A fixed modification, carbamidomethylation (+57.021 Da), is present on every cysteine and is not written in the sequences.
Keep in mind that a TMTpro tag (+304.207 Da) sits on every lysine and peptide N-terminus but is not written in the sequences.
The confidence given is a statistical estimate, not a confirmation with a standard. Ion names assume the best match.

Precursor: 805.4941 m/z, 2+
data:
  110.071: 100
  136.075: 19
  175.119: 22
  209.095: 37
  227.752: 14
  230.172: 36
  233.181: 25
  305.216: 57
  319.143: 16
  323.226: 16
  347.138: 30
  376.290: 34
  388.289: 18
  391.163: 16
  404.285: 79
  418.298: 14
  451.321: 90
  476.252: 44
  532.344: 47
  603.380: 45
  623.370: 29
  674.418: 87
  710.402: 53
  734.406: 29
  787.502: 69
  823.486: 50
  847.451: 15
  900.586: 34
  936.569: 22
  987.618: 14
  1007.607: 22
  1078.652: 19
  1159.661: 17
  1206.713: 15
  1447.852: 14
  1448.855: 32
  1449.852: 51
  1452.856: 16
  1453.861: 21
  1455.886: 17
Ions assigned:
| m/z | ion |
|---|---|
| 451.321 | y(1) |
| 623.370 | y(3) |
| 710.402 | y(4) |
| 823.486 | y(5) |
| 936.569 | y(6) |
| 1007.607 | y(7) |
| 1078.652 | y(8) |
| 1206.713 | y(9) |
| 404.285 | b(1) |
| 532.344 | b(2) |
| 603.380 | b(3) |
| 674.418 | b(4) |
| 787.502 | b(5) |
| 900.586 | b(6) |
| 987.618 | b(7) |
| 1159.661 | b(9) |
| 376.290 | a(1) |
| 305.216 | intact tag |
Peptide: VQAAILSGDK [99%]
PTMs: only the fixed ones; Chemical formula: C59[13C]14H126N14[15N]4O21; Theoretical neutral mass: 1608.9696 Da; Precursor error: +2.5 ppm; Matched intensity: 57%; From protein: Heat shock cognate 71 kDa protein (HSPA8, P11142); Location: 375-384; Specificity: one end was not made by the enzyme; Order taken from the database: G8-D9

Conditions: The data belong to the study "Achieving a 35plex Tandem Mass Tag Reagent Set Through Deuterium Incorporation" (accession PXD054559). Sample species: Homo sapiens. Conditions of this sample: material: cells. Protein digestion was performed with trypsin. The spectra were recorded with HCD fragmentation.